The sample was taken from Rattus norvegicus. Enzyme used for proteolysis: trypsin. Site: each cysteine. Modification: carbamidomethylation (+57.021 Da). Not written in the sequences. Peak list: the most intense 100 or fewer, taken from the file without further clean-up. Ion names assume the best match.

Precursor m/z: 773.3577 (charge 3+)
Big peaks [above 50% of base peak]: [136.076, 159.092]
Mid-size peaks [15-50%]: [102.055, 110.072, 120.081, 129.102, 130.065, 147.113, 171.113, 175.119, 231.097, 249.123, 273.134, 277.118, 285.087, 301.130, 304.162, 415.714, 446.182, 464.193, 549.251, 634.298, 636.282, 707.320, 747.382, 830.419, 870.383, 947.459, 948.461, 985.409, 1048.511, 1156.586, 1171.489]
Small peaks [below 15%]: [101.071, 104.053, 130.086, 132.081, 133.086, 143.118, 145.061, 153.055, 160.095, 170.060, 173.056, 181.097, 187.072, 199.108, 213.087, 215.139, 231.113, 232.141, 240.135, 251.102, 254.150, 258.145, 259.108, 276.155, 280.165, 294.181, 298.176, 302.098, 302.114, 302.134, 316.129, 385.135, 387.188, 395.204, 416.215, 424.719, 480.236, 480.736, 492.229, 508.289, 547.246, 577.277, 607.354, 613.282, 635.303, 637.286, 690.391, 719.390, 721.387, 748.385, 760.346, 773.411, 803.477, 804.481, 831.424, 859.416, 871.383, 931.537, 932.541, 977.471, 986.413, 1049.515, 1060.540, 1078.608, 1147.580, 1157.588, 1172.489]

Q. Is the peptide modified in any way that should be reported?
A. Nope.

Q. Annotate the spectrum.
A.
147.113 y1 +K
276.155 y2 +E
492.229 y4 +SE
549.251 y5 +G
636.282 y6 +S
707.320 y7 +A
870.383 y8 +Y
985.409 y9 +D
1171.489 y10 +W
301.130 b2 +HY
464.193 b3 +Y
577.277 b4 +I
634.298 b5 +G
747.382 b6 +I
424.719 b7^2 +T
977.471 b8 +E
1048.511 b9 +A
1147.580 b10 +V
129.102 y1-H2O
130.086 y1-NH3
258.145 y2-H2O
387.188 y3-H2O
446.182 b3-H2O
830.419 b7-H2O
415.714 b7-H2O^2
480.236 b8-H2O^2
273.134 a2
719.390 a6
143.118 internal-IG-CO
145.061 internal-SG
171.113 internal-IG
213.087 internal-TE-H2O
215.139 internal-IT
231.097 internal-TE
302.114 internal-WD
302.134 internal-TEA
102.055 Imm-E
110.072 Imm-H
136.076 Imm-Y
159.092 Imm-W
160.095 Imm-W M+1
416.215 b7-H2O^2 M+1
480.736 b8-H2O^2 M+1
635.303 b5 M+1
637.286 y6 M+1
748.385 b6 M+1
831.424 b7-H2O M+1
871.383 y8 M+1
986.413 y9 M+1
1049.515 b9 M+1
1172.489 y10 M+1

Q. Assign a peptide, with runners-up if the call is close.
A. HYYIGITEAVWDYASGSEEK
Confidence: almost certain

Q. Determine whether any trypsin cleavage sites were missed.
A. No, none.